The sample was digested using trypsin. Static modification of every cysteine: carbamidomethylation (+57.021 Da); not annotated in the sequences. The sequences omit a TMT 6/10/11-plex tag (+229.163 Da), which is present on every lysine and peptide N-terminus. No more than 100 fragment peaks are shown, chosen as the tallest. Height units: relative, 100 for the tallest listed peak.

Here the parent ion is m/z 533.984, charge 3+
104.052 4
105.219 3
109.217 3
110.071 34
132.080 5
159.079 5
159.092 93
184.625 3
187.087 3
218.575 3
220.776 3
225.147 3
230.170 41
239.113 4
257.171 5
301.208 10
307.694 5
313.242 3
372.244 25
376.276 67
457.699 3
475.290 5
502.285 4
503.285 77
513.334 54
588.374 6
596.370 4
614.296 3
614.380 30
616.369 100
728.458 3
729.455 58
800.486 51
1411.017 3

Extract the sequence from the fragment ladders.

With a charge of 3+, the precursor at m/z 533.984 amounts to 1598.930 Da as a neutral molecule.

Reading from the C-terminal end, the y series starts at water plus a proton (19.018):
y1 376.276: +357.258 = K(+229.16)
y2 513.334: +137.058 = H
y3 614.380: +101.046 = T
End of the y ladder to MH+: 985.56 = residues not identified by this step

b series | from N-terminus | start H+ (1.007):
b1 301.208: +300.201 = A with the terminal +229.16
b2 372.244: +71.036 = A
b3 503.285: +131.041 = M
b4 616.369: +113.084 = L/I
b5 729.455: +113.086 = L/I
b6 800.486: +71.031 = A

b 800.486 plus y 614.380 differs from the neutral mass plus two protons by 186.08 = W

The assignment is AAMLLAWTHK, and calculation gives its mass as 1598.937 Da. Note that the steps do not separate L from I.

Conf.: 99%
Annotated peaks:
b4	616.369
imm. W	159.092
b3	503.285
y1	376.276
b5	729.455
y2	513.334
b6	800.486
whole tag	230.170
imm. H	110.071
y3	614.380
b2	372.244
b1	301.208
a4	588.374
a3	475.290
y2^2	257.171
y3^2	307.694
y3-H2O	596.370
int. TH	239.113
imm. M	104.052